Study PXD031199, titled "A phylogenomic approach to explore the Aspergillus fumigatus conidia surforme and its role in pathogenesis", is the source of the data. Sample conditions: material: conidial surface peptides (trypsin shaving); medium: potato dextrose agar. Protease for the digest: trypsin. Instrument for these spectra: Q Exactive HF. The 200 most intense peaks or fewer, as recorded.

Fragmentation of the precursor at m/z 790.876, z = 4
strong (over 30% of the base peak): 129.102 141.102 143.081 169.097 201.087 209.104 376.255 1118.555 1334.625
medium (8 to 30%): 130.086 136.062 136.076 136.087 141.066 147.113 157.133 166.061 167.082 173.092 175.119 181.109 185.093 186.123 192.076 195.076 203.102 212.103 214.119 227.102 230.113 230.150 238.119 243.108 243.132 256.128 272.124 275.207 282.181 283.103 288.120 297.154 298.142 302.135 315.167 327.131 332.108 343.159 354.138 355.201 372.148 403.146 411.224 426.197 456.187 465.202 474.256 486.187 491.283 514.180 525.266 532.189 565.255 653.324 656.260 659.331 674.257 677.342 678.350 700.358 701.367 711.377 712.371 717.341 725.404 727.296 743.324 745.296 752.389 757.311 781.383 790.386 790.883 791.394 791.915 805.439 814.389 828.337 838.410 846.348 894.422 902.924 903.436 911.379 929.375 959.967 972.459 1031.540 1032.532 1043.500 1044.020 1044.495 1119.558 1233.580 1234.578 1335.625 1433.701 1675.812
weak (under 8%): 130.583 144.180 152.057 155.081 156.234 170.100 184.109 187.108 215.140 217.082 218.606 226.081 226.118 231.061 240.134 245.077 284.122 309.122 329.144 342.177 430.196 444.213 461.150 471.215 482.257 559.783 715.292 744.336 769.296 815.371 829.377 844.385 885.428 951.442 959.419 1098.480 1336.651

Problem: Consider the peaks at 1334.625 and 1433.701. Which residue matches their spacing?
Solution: The residue mass of valine (V) is 99.068, which matches the gap of 99.076.

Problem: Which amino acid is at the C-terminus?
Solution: The residue is lysine (K).

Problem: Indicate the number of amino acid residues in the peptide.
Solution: The peptide has 31 residues.

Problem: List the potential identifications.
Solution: AAAETDDATTQPAIENGAVTDSPEKGEDTKK
Confidence: confident

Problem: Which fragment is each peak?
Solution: y1-H2O at 129.102, y1-NH3 at 130.086, b2 at 143.081, y1 at 147.113, a3 at 186.123, b3 at 214.119, int. NGA at 243.108, int. AAE at 272.124, y2 at 275.207, int. PAI at 282.181, int. AET-H2O at 284.122, int. DAT at 288.120, int. QPA at 297.154, int. AET at 302.135, a4 at 315.167, int. TDD at 332.108, int. NGAV at 342.177, b4 at 343.159, int. ENGA at 372.148, y3 at 376.255, int. TDDA at 403.146, int. PAIE at 411.224, b5-H2O at 426.197, b5 at 444.213, int. ETDD at 461.150, y4-NH3 at 474.256, y4 at 491.283, int. PAIEN at 525.266, y10++ at 559.783, b7-H2O at 656.260, y6-H2O at 659.331, b7 at 674.257, y6 at 677.342, y6 M+1 at 678.350, b8-H2O at 727.296, b8 at 745.296, y15++ at 781.383, y7 at 805.439, b9-H2O at 828.337, y16++ at 838.410, b9 at 846.348, y17-NH3++ at 894.422, y17++ at 902.924, b10-H2O at 929.375, y9 at 1031.540, y20++ at 1043.500, y10 at 1118.555, y10 M+1 at 1119.558, y11 at 1233.580, y11 M+1 at 1234.578, y12 at 1334.625, y12 M+1 at 1335.625, y13 at 1433.701, y16 at 1675.812

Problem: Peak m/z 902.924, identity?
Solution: Ion y17++ is the peak at m/z 902.924: the last 17 residues (ENGAVTDSPEKGEDTKK), charge 2+.